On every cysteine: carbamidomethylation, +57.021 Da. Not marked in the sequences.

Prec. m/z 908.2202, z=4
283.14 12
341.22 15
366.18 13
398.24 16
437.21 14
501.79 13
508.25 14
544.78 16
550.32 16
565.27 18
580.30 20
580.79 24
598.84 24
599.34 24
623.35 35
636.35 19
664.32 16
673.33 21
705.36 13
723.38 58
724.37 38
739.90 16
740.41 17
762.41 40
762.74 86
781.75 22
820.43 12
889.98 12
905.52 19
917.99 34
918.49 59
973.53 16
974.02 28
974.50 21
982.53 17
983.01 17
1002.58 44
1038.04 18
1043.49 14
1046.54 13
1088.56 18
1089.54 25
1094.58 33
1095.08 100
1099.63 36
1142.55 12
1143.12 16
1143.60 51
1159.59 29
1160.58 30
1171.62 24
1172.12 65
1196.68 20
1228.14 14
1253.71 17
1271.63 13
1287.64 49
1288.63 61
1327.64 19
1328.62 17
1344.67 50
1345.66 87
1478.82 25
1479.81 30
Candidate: KPQGPQSPPGNAQGPPQQGGN[Deamidated]KPQGPPPPGKPQGPPK (70%); else KPQGPQSPPGNAQGPPQQGGNKPQ[Deamidated]GPPPPGKPQGPPK (15%); else KPQGPQSPPGNAQGPPQQ[Deamidated]GGNKPQGPPPPGKPQGPPK (5%)
Protein match: Uncharacterized protein (LOC695018, A0A5F8A3D5); Taxon: Macaca mulatta; Measured neutral mass: 3628.852 Da
Identified fragments (best match):
283.14 12 internal PQG
341.22 15 y3
366.18 13 internal PPGN
398.24 16 y4
437.21 14 internal PPGNA
501.79 13 y10++
508.25 14 none
544.78 16 b11++
550.32 16 y11++
565.27 18 none
580.30 20 b12++
580.79 24 b12++ isotope
598.84 24 y12++
599.34 24 y12++ isotope
623.35 35 y6
636.35 19 b6
664.32 16 b14-NH3++
673.33 21 none
705.36 13 b7-H2O
723.38 58 b7
724.37 38 none
739.90 16 y15++
740.41 17 y15++ isotope
762.41 40 none
762.74 86 y23+++
781.75 22 y24+++
820.43 12 b8
889.98 12 y18++
905.52 19 y9
917.99 34 none
918.49 59 y19++
973.53 16 none
974.02 28 y20-NH3++
974.50 21 b10
982.53 17 y20++
983.01 17 none
1002.58 44 y10
1038.04 18 y21-NH3++
1043.49 14 none
1046.54 13 y21++
1088.56 18 b11
1089.54 25 none
1094.58 33 none
1095.08 100 y22++
1099.63 36 y11
1142.55 12 b12-NH3
1143.12 16 none
1143.60 51 y23++
1159.59 29 b12
1160.58 30 b12 isotope
1171.62 24 none
1172.12 65 y24++
1196.68 20 y12
1228.14 14 none
1253.71 17 y13
1271.63 13 none
1287.64 49 b13
1288.63 61 none
1327.64 19 b14-NH3
1328.62 17 none
1344.67 50 b14
1345.66 87 none
1478.82 25 y15
1479.81 30 y15 isotope

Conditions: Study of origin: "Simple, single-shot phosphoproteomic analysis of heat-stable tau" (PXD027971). Organisms in this study: Macaca mulatta and Rattus norvegicus. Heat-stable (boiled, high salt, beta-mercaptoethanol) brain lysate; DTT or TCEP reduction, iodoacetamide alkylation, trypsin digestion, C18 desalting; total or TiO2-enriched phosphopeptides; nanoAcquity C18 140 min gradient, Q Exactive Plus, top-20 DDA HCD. Recorded for this sample: material: dorsolateral prefrontal cortex; time: 19.5 years of age; age group: aged, low tau phosphorylation; extract: heat-stable fraction, TiO2 phosphopeptide enrichment. Digestion protease: trypsin.